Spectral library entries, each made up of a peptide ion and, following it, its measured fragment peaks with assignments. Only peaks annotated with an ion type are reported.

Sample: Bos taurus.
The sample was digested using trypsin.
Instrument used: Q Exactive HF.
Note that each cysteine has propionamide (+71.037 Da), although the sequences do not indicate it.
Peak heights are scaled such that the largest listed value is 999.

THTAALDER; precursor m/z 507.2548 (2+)
84.044 [101][E-H2O immonium] 86.096 [323][L/I immonium] 102.055 [128][E immonium] 110.071 [430][H immonium]
175.118 [351][y1] 211.119 [111][a2] 239.113 [999][b2] 304.161 [851][y2]
340.160 [149][b3] 447.723 [158][y8-H2O^2+] 498.249 [326][prec-H2O^2+] 603.305 [101][y5]
674.341 [365][y6] 757.380 [210][y7-H2O] 775.391 [624][y7]
P(correct): 0.99

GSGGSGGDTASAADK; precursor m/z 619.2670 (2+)
117.066 [148][a2] 127.050 [92][b2-H2O] 129.102 [564][y1-H2O] 145.061 [443][b2]
147.112 [201][y1] 184.071 [490][b3-H2O] 202.082 [199][b3] 231.107 [70][a4]
241.093 [142][b4-H2O] 244.130 [88][y2-H2O] 259.101 [281][b4] 262.138 [343][y2]
328.124 [204][b5-H2O] 333.175 [299][y3] 346.134 [101][b5] 385.146 [86][b6-H2O]
404.213 [149][y4] 481.216 [155][y11-H2O^2+] 490.214 [99][y11^2+] 491.244 [376][y5]
509.720 [185][y12-H2O^2+] 538.237 [217][y13-H2O^2+] 562.283 [288][y6] 610.263 [226][prec-H2O^2+]
663.326 [390][y7] 778.355 [281][y8] 835.382 [488][y9] 892.400 [999][y10]
979.441 [385][y11] 1036.450 [178][y12] 1093.479 [183][y13]
P(correct): 0.99

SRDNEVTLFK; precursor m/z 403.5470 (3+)
84.045 [201][E-H2O immonium] 84.081 [296][K-NH3 immonium] 86.097 [701][L/I immonium] 102.055 [309][E immonium]
120.081 [346][F immonium] 129.102 [480][y1-H2O] 130.086 [216][y1-NH3] 147.112 [570][y1]
183.113 [107][internal VT-H2O] 187.144 [284][internal TL-CO] 201.123 [70][internal VT] 215.139 [267][internal TL]
227.114 [71][b2-NH3] 244.142 [129][b2] 254.660 [92][y4^2+] 276.171 [120][y2-H2O]
294.181 [826][y2] 301.629 [166][b5^2+] 359.166 [204][b3] 407.269 [176][y3]
456.185 [154][b4-NH3] 473.210 [253][b4] 508.313 [765][y4] 574.256 [254][a5]
585.229 [104][b5-NH3] 602.251 [999][b5] 607.381 [193][y5]
P(correct): 0.99